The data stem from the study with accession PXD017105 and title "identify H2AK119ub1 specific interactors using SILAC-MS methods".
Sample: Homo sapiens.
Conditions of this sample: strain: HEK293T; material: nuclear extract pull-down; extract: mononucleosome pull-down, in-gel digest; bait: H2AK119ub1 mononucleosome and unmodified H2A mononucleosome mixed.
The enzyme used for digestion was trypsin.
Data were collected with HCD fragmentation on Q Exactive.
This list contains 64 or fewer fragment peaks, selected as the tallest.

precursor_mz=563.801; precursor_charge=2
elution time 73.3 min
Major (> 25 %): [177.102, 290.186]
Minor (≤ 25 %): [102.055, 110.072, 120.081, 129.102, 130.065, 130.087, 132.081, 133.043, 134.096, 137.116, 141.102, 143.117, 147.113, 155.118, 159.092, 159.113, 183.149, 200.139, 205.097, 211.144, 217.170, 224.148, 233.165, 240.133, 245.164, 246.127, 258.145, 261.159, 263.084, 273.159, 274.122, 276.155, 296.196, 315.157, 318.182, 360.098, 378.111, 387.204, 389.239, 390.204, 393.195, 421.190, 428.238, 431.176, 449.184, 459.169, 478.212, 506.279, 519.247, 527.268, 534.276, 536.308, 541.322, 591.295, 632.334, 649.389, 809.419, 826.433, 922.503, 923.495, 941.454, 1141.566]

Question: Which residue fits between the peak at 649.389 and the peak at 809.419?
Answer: The gap comes to 160.030. The residue that fits is cysteine (C) with carbamidomethylation, residue mass 160.031.

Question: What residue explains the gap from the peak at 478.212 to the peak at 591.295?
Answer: The spacing of 113.083 matches leucine or isoleucine (L/I), whose residue mass is 113.084.

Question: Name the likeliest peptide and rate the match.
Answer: (+57.02)-FLC(+57.02)IFLEK (very likely)

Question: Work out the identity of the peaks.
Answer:
E immonium: 102.055
F immonium: 120.081
y1-H2O: 129.102
y1-NH3: 130.087
C(cam) immonium: 133.043
y1: 147.113
a1: 177.102
b1: 205.097
int. IF-CO: 233.165
int. LC(+57.02)-CO: 246.127
y2-H2O: 258.145
int. IF: 261.159
int. LC(+57.02): 274.122
y2: 276.155
a2: 290.186
b2: 318.182
int. LC(+57.02)I: 387.204
y3: 389.239
int. FLE: 390.204
int. C(+57.02)IF: 421.190
b3: 478.212
int. LC(+57.02)IF: 534.276
y4: 536.308
b4: 591.295
y5: 649.389
y6: 809.419
y7: 922.503

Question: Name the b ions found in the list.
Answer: b1, b2, b3 and b4.

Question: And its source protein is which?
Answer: DNA-dependent protein kinase catalytic subunit (PRKDC, P78527), residues 88 to 95.

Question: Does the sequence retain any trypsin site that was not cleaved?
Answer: No.